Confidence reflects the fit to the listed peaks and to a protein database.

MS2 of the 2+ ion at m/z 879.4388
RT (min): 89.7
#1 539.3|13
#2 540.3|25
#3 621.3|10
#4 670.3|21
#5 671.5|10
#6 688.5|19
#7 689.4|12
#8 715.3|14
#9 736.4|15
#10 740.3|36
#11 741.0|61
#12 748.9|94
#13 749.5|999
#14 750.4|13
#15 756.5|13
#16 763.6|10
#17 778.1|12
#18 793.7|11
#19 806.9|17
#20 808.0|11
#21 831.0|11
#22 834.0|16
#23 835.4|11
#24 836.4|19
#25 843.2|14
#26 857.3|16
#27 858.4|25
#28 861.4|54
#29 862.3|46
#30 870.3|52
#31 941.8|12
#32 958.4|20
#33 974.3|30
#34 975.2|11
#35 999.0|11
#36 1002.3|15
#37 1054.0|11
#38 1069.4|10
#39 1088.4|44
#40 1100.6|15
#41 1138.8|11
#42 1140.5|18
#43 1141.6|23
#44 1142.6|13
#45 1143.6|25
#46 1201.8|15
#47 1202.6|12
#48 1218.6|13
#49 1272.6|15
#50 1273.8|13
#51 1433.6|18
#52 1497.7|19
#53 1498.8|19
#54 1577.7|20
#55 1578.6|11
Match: FIPGAALNSMTDMLDR(+6.02) - near certain
Mods: a heavy SILAC label on R16; Mass error: +2.7 ppm; Cleavages seen: 4 of 15; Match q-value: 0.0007; Protein's organism: Mus musculus; Observed mass: 1756.863 Da
Peak annotations:
y14(2+) 749.5
y9 1088.4
y14-18(2+) 740.3
y8 974.3
y4 540.3
b7 670.3
y8+i 975.2
b7+i 671.5

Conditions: This sample is of Mus musculus origin. Recorded for this sample: strain: TtT/GF; material: cultured cells; silac mix: vehicle (light) and SB431542 TGFβ receptor I inhibitor (heavy); fraction: fraction 3. Protein digestion was performed with trypsin. Instrument of acquisition: LTQ Orbitrap. Fragments were measured at unit resolution, so match them within 0.5 m/z.